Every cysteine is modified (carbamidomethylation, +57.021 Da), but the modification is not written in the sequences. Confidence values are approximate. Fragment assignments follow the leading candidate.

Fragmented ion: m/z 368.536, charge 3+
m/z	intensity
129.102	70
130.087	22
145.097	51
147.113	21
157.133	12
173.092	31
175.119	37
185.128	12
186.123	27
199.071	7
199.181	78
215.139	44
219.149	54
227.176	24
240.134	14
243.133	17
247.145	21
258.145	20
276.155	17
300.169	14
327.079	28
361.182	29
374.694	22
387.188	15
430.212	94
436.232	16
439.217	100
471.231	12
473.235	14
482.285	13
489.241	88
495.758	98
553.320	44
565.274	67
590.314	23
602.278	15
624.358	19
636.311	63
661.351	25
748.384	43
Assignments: {"147.113": "y1+", "276.155": "y2+", "590.314": "y5+", "661.351": "y6+", "748.384": "y7+", "374.694": "y7++", "439.217": "y8++", "495.758": "y9++", "227.176": "b2+", "129.102": "y1-H2O+", "130.087": "y1-NH3+", "258.145": "y2-H2O+", "387.188": "y3-H2O+", "430.212": "y8-H2O++", "199.181": "a2+", "186.123": "int GK", "215.139": "int LE-CO", "243.133": "int LE"}
Candidate: LLESAGKEEK
How sure: very strong, 99%
Other candidates: n/a
Theoretical neutral mass: 1102.5870 Da | Backbone bonds with an ion: 7 of 9 | From protein: ATP synthase F(1) complex catalytic subunit beta, mitochondrial (atp5f1b, Q55CS9) | Residues: 573-582 | Order taken from the database: G6-E8

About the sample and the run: Sample species: Dictyostelium discoideum. Sample details: strain: AX3; genotype: wild type; treatment: immunoprecipitation with anti-O-Ser-fucose antibody; extract: anti-FOS immunoprecipitate. The proteins underwent trypsin digestion. Spectra were acquired by HCD fragmentation; the instrument was Q Exactive Plus.